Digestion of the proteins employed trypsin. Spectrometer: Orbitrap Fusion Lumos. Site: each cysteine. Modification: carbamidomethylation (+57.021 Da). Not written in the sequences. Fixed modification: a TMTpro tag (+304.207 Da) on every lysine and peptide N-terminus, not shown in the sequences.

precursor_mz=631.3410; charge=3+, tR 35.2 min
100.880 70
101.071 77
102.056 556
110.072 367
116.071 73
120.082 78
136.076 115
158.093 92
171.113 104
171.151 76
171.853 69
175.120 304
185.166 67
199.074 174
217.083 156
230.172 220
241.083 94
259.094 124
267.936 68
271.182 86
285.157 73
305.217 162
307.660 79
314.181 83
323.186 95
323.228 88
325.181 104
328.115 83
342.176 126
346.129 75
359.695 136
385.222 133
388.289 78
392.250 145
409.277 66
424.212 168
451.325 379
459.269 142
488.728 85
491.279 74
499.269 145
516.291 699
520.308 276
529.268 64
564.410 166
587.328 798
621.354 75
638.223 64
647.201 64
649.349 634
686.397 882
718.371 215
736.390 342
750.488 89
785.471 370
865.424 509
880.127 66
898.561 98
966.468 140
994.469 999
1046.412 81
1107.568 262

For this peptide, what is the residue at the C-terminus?
Arginine (R).

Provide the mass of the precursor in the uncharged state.
1891.001 Da; that is (m/z − 1.00728) times 3.

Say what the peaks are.
175.120 → y1 +R
459.269 → y5
516.291 → y6 +G
587.328 → y7 +A
686.397 → y8 +V
785.471 → y9 +V
898.561 → y10 +L
392.250 → b1 +S
520.308 → b2 +Q
649.349 → b3 +E
736.390 → b4 +S
865.424 → b5 +E
994.469 → b6 +E
1107.568 → b7 +L
158.093 → y1-NH3
271.182 → y2-NH3
385.222 → y4-NH3
499.269 → y6-NH3
718.371 → b4-H2O
621.354 → a3
966.468 → a6
171.113 → VA internal
199.074 → ES-H2O internal
217.083 → ES internal
241.083 → EE-H2O internal
259.094 → EE internal
285.157 → VAGG internal
328.115 → ESE-H2O internal
346.129 → ESE internal
101.071 → immonium Q
102.056 → immonium E
305.217 → tag ion

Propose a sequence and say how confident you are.
#1 SQESEELVVAGGGGLR: 99%

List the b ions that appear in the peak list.
b1, b2, b3, b4, b5, b6 and b7.

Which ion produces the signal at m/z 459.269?
m/z: 459.269 | Ion: y5 | Description: the last 5 residues (GGGLR), charge 1+